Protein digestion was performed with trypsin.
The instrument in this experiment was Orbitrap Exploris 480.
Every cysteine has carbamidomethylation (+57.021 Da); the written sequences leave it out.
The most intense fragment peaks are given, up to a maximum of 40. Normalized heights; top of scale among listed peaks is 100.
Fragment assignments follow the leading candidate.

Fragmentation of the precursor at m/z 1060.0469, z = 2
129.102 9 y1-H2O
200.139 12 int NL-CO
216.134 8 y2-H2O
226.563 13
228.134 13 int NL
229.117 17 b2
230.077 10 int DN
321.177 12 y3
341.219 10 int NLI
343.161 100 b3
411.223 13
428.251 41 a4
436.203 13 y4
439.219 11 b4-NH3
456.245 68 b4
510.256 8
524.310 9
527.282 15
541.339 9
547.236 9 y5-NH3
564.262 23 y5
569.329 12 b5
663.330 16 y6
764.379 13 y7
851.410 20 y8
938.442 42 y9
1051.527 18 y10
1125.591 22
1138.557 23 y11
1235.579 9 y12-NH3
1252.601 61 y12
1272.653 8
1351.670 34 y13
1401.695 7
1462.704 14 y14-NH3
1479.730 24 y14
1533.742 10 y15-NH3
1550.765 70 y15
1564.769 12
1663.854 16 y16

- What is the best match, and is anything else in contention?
  - IDNLIAQVNSLSSTVQDSSK: 99%